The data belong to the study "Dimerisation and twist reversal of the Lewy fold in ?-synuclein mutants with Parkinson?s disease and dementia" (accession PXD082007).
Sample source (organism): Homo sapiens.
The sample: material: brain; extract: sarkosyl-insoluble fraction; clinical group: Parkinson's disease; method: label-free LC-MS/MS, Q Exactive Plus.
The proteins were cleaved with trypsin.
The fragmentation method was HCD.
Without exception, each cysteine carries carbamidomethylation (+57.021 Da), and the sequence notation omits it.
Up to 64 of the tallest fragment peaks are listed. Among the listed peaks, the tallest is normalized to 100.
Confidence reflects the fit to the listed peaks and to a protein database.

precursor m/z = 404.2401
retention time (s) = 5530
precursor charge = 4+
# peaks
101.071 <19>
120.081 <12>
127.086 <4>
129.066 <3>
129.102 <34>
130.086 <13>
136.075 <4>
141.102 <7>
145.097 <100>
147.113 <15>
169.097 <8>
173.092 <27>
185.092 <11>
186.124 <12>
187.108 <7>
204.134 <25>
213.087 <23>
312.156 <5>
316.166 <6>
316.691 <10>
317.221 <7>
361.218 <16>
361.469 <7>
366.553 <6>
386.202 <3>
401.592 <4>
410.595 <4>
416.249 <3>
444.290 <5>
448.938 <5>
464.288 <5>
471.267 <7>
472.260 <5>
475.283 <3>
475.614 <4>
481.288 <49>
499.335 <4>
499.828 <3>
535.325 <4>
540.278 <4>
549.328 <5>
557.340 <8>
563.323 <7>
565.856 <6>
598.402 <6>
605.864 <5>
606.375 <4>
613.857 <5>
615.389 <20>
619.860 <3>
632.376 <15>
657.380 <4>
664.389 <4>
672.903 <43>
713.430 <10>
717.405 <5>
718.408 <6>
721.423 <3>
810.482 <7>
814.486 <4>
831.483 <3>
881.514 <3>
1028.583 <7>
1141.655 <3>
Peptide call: TAPDVLRTKPAFIGK
Reliability: very high, 99%
Modifications: none; Molecular formula: C74H124N20O20; Calculated mass: 1612.9301 Da; Matched intensity: 76%; Backbone bonds with an ion: 10 of 14; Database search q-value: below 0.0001; Protein's organism: Homo sapiens; Precursor neutral mass: 1612.931 Da
Peak assignments: 120.081 is immonium F, 129.102 is y1-H2O, 130.086 is y1-NH3, 141.102 is internal-AP-CO, 145.097 is a2, 147.113 is y1, 169.097 is internal-AP, 173.092 is b2, 185.092 is internal-PD-CO, 186.124 is y2-H2O, 187.108 is y2-NH3, 204.134 is y2, 213.087 is internal-PD, 312.156 is internal-PDV, 316.166 is internal-PAF, 316.691 is y6^2+, 317.221 is y3, 361.218 is y13^4+, 361.469 is y13^4+ isotope, 410.595 is y11^3+, 448.938 is y12^3+, 464.288 is y4, 481.288 is y13^3+, 499.335 is internal-LRTK, 535.325 is y5, 557.340 is y10-NH3^2+, 565.856 is y10^2+, 615.389 is y11^2+, 632.376 is y6, 664.389 is y12-NH3^2+, 672.903 is y12^2+, 721.423 is y13^2+